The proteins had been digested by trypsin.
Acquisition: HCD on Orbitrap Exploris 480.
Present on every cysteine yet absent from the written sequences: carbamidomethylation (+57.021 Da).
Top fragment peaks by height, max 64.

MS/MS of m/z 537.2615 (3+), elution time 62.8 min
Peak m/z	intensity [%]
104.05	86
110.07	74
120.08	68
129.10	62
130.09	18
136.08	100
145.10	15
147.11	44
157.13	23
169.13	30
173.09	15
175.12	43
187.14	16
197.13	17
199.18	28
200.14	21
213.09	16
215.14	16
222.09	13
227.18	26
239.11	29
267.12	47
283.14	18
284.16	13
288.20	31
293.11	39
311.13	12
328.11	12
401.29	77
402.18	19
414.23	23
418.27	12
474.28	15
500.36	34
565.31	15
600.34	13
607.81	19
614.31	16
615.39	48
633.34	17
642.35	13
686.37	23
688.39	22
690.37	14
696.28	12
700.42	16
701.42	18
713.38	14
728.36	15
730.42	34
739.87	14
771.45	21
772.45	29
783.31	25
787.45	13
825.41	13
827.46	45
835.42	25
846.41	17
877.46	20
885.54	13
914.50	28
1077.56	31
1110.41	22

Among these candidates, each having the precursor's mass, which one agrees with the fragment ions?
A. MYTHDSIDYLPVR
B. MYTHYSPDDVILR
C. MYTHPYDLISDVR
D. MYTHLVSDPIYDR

B, namely MYTHYSPDDVILR.

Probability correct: 99%
Peak assignments: y1 175.12, y2 288.20, y3 401.29, y4 500.36, y5 615.39, y6 730.42, y7 827.46, y7^2 414.23, y8 914.50, y9 1077.56, y10^2 607.81, y12^2 739.87, b4^2 267.12, b5 696.28, b6 783.31, b9 1110.41, y6-NH3 713.38, internal IL-CO 199.18, internal PD 213.09, internal IL 227.18, internal TH 239.11, internal PDD 328.11, internal YTH 402.18, imm M 104.05, imm H 110.07, imm Y 136.08